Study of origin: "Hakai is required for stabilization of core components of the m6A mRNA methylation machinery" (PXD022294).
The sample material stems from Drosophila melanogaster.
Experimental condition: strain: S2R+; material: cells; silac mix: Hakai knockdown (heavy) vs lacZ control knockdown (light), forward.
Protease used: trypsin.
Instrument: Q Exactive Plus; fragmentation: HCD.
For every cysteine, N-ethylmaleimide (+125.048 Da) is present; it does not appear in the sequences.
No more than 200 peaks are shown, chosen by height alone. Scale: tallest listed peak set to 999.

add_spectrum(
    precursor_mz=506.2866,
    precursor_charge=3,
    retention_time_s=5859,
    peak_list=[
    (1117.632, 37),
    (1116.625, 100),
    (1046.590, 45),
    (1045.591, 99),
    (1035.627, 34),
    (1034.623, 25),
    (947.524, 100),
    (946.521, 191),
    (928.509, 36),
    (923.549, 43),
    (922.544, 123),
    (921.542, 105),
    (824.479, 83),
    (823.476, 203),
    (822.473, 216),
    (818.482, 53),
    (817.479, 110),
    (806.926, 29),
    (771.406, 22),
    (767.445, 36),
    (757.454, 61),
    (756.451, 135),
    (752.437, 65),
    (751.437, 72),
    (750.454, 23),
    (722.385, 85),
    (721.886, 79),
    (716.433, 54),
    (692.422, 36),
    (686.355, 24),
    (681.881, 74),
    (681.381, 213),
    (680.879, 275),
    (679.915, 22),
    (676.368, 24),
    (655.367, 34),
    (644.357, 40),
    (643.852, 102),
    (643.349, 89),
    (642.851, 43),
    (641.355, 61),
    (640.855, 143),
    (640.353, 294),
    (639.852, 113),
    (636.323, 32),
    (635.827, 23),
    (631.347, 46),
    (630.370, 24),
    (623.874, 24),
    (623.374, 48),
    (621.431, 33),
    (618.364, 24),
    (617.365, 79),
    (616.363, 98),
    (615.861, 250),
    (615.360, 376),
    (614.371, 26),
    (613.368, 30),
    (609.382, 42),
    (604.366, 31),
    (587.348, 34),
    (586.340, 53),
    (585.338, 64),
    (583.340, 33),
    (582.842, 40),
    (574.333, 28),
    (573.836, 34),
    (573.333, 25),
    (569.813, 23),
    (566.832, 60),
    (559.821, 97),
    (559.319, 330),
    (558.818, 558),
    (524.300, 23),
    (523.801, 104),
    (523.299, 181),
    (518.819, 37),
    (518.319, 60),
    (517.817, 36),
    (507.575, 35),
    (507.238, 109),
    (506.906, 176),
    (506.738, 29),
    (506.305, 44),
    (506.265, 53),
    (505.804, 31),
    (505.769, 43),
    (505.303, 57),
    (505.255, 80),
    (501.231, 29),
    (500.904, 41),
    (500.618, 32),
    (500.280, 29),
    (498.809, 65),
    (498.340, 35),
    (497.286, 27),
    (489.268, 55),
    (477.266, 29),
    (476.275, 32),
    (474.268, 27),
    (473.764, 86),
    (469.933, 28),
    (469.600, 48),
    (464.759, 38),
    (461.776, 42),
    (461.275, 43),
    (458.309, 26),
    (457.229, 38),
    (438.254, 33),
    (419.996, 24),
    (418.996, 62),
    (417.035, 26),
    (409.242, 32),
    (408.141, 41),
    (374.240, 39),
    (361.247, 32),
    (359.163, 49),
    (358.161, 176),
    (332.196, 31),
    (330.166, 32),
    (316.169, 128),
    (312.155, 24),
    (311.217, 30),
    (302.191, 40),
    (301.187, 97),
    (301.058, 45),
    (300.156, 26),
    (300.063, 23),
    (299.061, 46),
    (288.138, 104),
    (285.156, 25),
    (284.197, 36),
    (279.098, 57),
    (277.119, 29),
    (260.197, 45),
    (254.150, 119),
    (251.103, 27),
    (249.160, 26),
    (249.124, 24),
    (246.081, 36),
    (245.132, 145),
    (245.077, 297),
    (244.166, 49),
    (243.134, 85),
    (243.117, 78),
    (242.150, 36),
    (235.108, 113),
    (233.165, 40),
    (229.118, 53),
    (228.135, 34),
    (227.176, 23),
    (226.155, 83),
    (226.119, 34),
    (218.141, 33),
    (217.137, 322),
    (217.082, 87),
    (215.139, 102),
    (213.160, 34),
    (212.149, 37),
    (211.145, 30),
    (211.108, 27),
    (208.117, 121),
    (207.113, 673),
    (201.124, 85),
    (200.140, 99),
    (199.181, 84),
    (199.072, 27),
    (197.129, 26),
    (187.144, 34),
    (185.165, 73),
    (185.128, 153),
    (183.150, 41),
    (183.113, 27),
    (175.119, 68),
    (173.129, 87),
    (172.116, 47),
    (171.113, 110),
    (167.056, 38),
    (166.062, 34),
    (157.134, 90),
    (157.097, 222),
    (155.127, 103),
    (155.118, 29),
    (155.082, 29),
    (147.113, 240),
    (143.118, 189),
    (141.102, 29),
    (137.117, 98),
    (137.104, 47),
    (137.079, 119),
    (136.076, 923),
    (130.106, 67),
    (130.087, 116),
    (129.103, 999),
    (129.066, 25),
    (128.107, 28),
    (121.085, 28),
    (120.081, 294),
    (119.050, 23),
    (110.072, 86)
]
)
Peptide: GVMLAVETVKDNLK (prob. 99%)
Chemical formula: C66H117N17O21S; Precursor mass error: +3.2 ppm; Bond coverage: 11 of 13; From protein: Heat shock protein 60A (Hsp60A, O02649); Position in protein: 139-152; Species: Drosophila melanogaster; Order taken from the database: G1-V2, V9-K10
Annotation: {"129.103": "a2", "558.818": "y10^2", "615.360": "y11^2", "559.319": "y10^2+i", "680.879": "y12^2", "615.861": "y11^2+i", "147.113": "y1", "157.097": "b2", "681.381": "y12^2+i", "946.521": "y8", "523.299": "y9^2", "316.169": "MLA internal", "130.087": "y1-NH3", "817.479": "y7", "523.801": "y9^2+i", "288.138": "b3", "947.524": "y8+i", "1116.625": "y10", "1045.591": "y9", "616.363": "y11^2+2i", "559.821": "y10^2+2i", "473.764": "y8^2", "681.881": "y12^2+2i", "130.106": "a2+i", "489.268": "y4", "716.433": "y6", "818.482": "y7+i", "1046.590": "y9+i", "260.197": "y2", "374.240": "y3", "464.759": "y8-H2O^2", "1117.632": "y10+i", "928.509": "y8-H2O", "284.197": "LAV internal", "409.242": "y7^2", "330.166": "VET internal", "500.618": "parent-H2O^3+i", "500.280": "parent-H2O^3", "474.268": "y8^2+i", "300.156": "AVE internal", "312.155": "VET-H2O internal", "524.300": "y9^2+2i"}